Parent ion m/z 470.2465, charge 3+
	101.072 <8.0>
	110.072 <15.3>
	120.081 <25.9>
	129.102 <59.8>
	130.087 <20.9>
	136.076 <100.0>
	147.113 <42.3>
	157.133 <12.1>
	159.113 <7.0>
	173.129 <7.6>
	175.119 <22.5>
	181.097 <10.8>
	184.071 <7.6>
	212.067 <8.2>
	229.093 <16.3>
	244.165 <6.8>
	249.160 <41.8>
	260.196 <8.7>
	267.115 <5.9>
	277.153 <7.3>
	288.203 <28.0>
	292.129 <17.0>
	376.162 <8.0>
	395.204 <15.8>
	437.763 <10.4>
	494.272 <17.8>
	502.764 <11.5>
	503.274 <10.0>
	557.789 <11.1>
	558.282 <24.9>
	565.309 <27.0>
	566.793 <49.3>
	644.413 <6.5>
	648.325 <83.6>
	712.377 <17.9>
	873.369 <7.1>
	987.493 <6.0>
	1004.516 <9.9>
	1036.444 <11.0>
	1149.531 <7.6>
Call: IYQMVRDENLK
ID confidence: 0.99
Also possible: none
Mods: none
Molecular formula: C61H101N17O19S
Theoretical neutral mass: 1407.7180 Da
Error: -0.3 ppm
Explained intensity: 64%
Cleavages seen: 6 of 10
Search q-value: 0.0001
Source protein: Ubiquitin carboxyl-terminal hydrolase 24 (USP24, Q9UPU5)
Neutral mass: 1407.718 Da
Order not shown by the fragments: M4-D7, E8-N9
Assignments: y1 at 147.11, y2 at 260.20, y4 at 503.27, y8 at 1004.52, y8(2+) at 502.76, y9(2+) at 566.79, y10(2+) at 648.33, b2 at 277.15, b9 at 1149.53, y1-H2O at 129.10, y1-NH3 at 130.09, y8-NH3 at 987.49, y9-H2O(2+) at 557.79, y9-NH3(2+) at 558.28, a2 at 249.16, internal YQ at 292.13, Q immonium at 101.07, Y immonium at 136.08
Likely interfering peptide: NNFAVGYR (2+, m/z 470.74): y1 at 175.12, b2 at 229.09, b3 at 376.16, y3 at 395.20, y4 at 494.27, y5 at 565.31, y6 at 712.38

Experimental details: organism=Homo sapiens. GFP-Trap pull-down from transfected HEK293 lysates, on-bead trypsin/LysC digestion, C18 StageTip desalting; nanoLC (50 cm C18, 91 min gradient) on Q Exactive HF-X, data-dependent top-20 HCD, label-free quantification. Sample conditions: strain: HEK293; material: cell lysate; extract: GFP-Trap affinity pull-down. The peptides result from digestion with trypsin. Instrument: Q Exactive HF-X (fragmentation by HCD).